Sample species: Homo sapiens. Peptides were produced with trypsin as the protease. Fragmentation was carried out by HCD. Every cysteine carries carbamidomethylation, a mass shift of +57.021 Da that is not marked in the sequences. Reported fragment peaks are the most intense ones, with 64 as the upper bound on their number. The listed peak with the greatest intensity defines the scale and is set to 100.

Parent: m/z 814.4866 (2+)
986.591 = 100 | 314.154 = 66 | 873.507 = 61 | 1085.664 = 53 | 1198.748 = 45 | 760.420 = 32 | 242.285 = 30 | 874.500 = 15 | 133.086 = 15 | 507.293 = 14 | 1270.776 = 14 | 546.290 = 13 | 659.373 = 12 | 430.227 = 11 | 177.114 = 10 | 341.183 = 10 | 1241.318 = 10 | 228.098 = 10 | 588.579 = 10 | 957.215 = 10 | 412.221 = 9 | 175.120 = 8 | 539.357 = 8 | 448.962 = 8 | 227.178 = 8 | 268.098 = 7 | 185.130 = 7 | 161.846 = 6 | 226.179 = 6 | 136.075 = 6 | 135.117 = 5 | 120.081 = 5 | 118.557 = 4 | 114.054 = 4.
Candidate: GSTLALVIITLELER
Match probability: 0.99
Mods: none | Chemical formula: C73H130N18O23 | Calculated mass: 1626.9556 Da | Protein match: Cyclin-I2 (CCNI2, Q6ZMN8) | Location: 304-318 | Organism: Homo sapiens | Measured neutral mass: 1626.959 Da | Order taken from the database: G1-A5, E12-E14
Explained peaks:
175.120	y(1)
546.290	y(4)
659.373	y(5)
760.420	y(6)
873.507	y(7)
986.591	y(8)
1085.664	y(9)
1198.748	y(10)
430.227	b(5)
228.098	b(3)-H2O
341.183	b(4)-H2O
412.221	b(5)-H2O
185.130	int LA
227.178	int II